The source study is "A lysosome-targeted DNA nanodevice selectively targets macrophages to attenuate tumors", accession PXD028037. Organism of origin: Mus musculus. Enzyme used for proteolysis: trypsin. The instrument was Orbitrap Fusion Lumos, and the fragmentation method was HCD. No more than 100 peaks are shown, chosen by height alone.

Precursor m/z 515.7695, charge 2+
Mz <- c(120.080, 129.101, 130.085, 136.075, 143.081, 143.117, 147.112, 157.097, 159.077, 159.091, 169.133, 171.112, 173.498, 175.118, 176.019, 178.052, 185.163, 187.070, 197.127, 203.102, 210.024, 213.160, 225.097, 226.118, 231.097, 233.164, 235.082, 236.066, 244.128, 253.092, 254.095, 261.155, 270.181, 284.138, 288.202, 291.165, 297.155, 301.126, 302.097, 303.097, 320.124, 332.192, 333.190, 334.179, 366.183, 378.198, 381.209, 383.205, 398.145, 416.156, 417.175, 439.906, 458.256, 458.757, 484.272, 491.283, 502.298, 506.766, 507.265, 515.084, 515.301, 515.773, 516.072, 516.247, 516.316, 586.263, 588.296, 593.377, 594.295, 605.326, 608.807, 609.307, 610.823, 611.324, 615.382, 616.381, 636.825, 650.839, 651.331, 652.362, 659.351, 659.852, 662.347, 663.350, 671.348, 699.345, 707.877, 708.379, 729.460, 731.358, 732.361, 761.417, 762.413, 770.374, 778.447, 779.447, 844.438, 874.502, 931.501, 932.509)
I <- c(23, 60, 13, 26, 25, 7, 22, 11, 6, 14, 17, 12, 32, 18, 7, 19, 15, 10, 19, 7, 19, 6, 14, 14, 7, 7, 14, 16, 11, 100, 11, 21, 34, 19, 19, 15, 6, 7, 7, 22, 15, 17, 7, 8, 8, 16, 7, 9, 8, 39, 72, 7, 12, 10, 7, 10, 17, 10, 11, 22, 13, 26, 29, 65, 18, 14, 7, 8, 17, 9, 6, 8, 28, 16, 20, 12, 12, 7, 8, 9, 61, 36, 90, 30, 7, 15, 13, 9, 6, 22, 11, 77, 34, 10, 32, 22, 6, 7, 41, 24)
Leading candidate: DHYLGLANK (very high)
Modified residues: none
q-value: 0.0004
Source protein: Reticulon-4 (Rtn4, Q99P72)
Position in protein: 1133-1141
Species: Mus musculus
Residues the ladder does not order: none
Ions assigned: 147.11 [y1] | 261.16 [y2] | 332.19 [y3] | 502.30 [y5] | 615.38 [y6] | 778.45 [y7] | 458.26 [y8²⁺] | 253.09 [b2] | 416.16 [b3] | 586.26 [b5] | 699.35 [b6] | 129.10 [y1-H2O] | 130.09 [y1-NH3] | 244.13 [y2-NH3] | 761.42 [y7-NH3] | 381.21 [y7-NH3²⁺] | 235.08 [b2-H2O] | 398.15 [b3-H2O] | 225.10 [a2] | 671.35 [a6] | 506.77 [p-H2O²⁺] | 515.77 [p²⁺] | 334.18 [internal-YLG] | 136.08 [immonium Y] | 254.10 [b2 isotope] | 458.76 [y8²⁺ isotope] | 507.27 [p-H2O²⁺ isotope] | 616.38 [y6 isotope] | 779.45 [y7 isotope]